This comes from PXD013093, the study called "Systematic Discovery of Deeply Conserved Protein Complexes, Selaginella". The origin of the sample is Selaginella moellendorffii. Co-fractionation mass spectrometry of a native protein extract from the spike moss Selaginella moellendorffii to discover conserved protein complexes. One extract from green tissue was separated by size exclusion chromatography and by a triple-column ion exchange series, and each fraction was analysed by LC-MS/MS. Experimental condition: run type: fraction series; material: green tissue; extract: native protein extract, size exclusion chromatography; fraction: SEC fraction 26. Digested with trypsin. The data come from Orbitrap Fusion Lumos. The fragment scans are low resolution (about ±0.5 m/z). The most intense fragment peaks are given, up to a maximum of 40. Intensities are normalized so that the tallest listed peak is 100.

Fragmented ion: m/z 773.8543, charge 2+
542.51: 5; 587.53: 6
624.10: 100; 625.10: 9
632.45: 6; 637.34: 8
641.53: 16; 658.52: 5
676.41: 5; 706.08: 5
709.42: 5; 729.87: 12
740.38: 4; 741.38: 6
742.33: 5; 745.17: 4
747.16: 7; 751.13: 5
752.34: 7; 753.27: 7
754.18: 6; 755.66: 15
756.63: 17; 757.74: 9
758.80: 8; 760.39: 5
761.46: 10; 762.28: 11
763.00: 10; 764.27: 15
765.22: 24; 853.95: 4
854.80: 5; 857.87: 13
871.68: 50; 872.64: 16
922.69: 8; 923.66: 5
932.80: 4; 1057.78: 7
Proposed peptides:
* SSEDAWPHSFEVR: fairly high, 90%
Modified residues: none
Chemical formula: C68H95N19O23
Monoisotopic mass: 1545.6848 Da
Matched intensity: 30%
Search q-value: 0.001
Order not fixed by the main ion series: S1-A5, P7-R13
Explained peaks:
542.51: 5 = ?; 587.53: 6 = ?
624.10: 100 = ?; 625.10: 9 = ?
632.45: 6 = ?; 637.34: 8 = y5 or b11^2
641.53: 16 = ?; 658.52: 5 = b6-18
676.41: 5 = b6; 706.08: 5 = ?
709.42: 5 = ?; 729.87: 12 = ?
740.38: 4 = ?; 741.38: 6 = ?
742.33: 5 = ?; 745.17: 4 = ?
747.16: 7 = ?; 751.13: 5 = ?
752.34: 7 = ?; 753.27: 7 = ?
754.18: 6 = ?; 755.66: 15 = ?
756.63: 17 = y6-18; 757.74: 9 = y6-18 iso1
758.80: 8 = ?; 760.39: 5 = ?
761.46: 10 = ?; 762.28: 11 = ?
763.00: 10 = ?; 764.27: 15 = ?
765.22: 24 = prec-18^2; 853.95: 4 = ?
854.80: 5 = ?; 857.87: 13 = ?
871.68: 50 = y7; 872.64: 16 = y7 iso1
922.69: 8 = ?; 923.66: 5 = ?
932.80: 4 = ?; 1057.78: 7 = y8